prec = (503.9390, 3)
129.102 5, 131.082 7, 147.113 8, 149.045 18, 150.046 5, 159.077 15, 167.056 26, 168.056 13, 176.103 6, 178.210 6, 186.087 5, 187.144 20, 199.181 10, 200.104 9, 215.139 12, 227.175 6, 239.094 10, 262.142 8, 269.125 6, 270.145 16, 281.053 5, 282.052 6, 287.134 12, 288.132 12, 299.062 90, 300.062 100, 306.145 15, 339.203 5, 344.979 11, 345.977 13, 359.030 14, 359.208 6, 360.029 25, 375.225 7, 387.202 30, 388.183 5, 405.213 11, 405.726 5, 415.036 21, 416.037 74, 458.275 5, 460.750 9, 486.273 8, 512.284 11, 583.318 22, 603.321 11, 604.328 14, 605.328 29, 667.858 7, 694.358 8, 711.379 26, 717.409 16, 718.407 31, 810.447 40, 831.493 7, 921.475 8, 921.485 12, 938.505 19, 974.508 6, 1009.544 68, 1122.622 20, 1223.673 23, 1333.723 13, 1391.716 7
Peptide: TGQTLAQVQAHLDK
Estimated confidence: 99%
PTMs: none
Theoretical neutral mass: 1508.7947 Da
Backbone bonds with an ion: 12 of 13
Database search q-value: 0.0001
Neutral mass: 1508.795 Da
Ions assigned: 1009.544 -> y9; 810.447 -> y7; 711.379 -> y6; 1223.673 -> y11; 583.318 -> y5; 1122.622 -> y10; 938.505 -> y8; 159.077 -> b2; 1333.723 -> y12-H2O; 287.134 -> b3; 512.284 -> y4; 460.750 -> y8-H2O++; 262.142 -> y2; 147.113 -> y1; 694.358 -> y6-NH3; 921.475 -> y8-NH3; 375.225 -> y3; 131.082 -> a2; 667.858 -> y12-NH3++; 1391.716 -> y13-NH3; 269.125 -> b3-H2O; 129.102 -> y1-H2O; 388.183 -> b4; 405.726 -> y7++

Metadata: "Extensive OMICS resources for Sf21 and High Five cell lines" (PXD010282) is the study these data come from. Species in the dataset: Spodoptera frugiperda and Trichoplusia ni. Sample details: strain: High Five; material: cells; extract: tryptic peptides, high pH reversed-phase prefractionated; method: MaxQuant Andromeda peak list, HCD FTMS. Digestion: trypsin. Fragment m/z values are singly charged equivalents where a charge could be assigned, and as recorded otherwise.